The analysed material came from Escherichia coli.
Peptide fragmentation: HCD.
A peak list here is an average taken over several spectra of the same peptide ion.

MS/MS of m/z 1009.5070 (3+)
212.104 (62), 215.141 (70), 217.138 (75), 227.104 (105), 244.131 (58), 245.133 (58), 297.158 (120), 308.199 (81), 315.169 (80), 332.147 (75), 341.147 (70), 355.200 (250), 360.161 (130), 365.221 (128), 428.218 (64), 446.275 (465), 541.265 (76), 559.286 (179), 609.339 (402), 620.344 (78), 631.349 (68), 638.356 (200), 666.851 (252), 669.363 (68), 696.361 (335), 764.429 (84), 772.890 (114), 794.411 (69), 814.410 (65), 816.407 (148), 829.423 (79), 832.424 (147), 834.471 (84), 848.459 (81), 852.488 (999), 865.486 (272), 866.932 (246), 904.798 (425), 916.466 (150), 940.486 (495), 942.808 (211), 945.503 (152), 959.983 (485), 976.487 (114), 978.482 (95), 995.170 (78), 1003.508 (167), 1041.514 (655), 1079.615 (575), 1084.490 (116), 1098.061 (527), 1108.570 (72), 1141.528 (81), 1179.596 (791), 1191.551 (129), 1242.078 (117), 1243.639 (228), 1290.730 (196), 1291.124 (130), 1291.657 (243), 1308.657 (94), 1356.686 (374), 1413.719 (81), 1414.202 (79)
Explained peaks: 446.28 y4; 609.34 y11++; 666.85 y12++; 772.89 y14++; 816.41 y15++; 866.93 y16++; 916.47 y17++; 959.98 y18++; 1041.51 y19++; 1098.06 y20++; 1179.60 y21++; 1243.64 y22++; 1356.69 y24++; 904.80 y24+++; 1413.72 y25++; 942.81 y25+++; 976.49 y26+++; 315.17 b3; 541.27 b5; 669.36 b6; 832.42 b7; 945.50 b8; 1108.57 b9; 1291.12 b23++; 297.16 b3-H2O; 814.41 b7-H2O; 1003.51 precursor-H2O+++; 212.10 int(NP); 227.10 int(PE); 341.15 int(NPE); 355.20 int(PEK); 631.35 int(PEKYL); 794.41 int(PEKYLY); 1414.20 y25++ M+1
Match: VTNPEKYLYSVTSPDDSLRQATDSALR
Confidence: near certain
Formula: C130H208N36O47
Protein match: Modulator of FtsH protease HflK (hflK, P0ABC7)
Residues: 167-193
Protein's organism: Escherichia coli